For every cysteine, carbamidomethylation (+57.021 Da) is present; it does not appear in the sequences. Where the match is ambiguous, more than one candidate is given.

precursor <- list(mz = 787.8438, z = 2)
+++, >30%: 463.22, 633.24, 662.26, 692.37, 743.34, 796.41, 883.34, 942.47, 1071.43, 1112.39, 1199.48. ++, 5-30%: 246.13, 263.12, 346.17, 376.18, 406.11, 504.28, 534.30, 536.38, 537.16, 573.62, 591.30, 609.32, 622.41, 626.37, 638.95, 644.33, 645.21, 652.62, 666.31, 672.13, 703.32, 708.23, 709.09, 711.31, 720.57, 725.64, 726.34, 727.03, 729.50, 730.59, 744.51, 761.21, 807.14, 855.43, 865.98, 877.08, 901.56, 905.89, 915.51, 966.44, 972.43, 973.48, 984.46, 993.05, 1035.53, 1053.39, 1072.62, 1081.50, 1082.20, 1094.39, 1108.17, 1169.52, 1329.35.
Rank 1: DFIQEYSTQGCQV
Match probability: 0.99
Share of listed intensity explained: 56%
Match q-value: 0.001
Residues the ladder does not order: D1-F2, Q12-V13
Marked peaks: y2 at 246.13, b2 at 263.12, b3 at 376.18, y3 at 406.11, y4 at 463.22, b4 at 504.28, y5 at 591.30, b5 at 633.24, y6 at 692.37, b6 at 796.41, a7 at 855.43, b7 at 883.34, y8 at 942.47, b8-H2O at 966.44, b8 at 984.46, y9-H2O at 1053.39, y9 at 1071.43, y9 M+1 at 1072.62, b9-H2O at 1094.39, b9 at 1112.39, b10 at 1169.52, y10 at 1199.48

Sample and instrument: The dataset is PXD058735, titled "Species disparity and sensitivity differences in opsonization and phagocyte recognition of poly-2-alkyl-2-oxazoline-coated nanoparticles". Digestion protease: trypsin. The instrument in this experiment was LTQ Orbitrap; ions were fragmented by CID. MS2 resolution: low (0.5 m/z tolerance).